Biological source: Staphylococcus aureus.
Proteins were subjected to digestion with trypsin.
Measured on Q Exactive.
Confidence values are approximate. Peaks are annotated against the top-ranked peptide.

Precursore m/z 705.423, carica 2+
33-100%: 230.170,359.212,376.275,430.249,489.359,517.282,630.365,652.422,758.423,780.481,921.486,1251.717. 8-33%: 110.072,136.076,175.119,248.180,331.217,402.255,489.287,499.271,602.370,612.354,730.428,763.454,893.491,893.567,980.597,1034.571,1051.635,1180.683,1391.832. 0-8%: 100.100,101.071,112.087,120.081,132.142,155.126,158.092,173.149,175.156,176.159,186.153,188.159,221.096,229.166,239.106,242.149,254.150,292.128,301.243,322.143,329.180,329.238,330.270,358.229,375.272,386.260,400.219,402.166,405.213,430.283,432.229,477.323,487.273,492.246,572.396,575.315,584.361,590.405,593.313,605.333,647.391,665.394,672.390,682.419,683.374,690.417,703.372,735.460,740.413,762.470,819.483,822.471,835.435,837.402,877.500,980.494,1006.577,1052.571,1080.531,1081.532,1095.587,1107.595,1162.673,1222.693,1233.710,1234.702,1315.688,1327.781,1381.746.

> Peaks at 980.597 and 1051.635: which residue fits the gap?
The gap is 71.038, which matches alanine (A), residue mass 71.037.

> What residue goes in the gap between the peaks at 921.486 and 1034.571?
Subtraction gives 113.085, which matches the residue mass of leucine or isoleucine (L/I) (113.084).

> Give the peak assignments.
ion	m/z
whole tag	230.17
b5	758.42
y1	376.28
b3	517.28
b1	359.21
b6	921.49
y3	652.42
y4	780.48
y2	489.36
b4	630.37
b2	430.25
y7	1051.64
b7	1034.57
a1	331.22
y6	980.60
a4	602.37
y5	893.57
imm Y	136.08
a2	402.26
y4-NH3	763.45
a6	893.49
a5	730.43
b4-H2O	612.35
b3-H2O	499.27
a3	489.29
y4-H2O	762.47
a7	1006.58
imm Q	101.07
int(IQ)	242.15
int(IQY)	405.21
int(SIQ)	329.18
int(ASIQ)	400.22
int(QY)	292.13
b5-H2O	740.41
int(SIQY)	492.25

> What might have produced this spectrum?
(+229.16)-EASIQYLK(+229.16), probability 0.99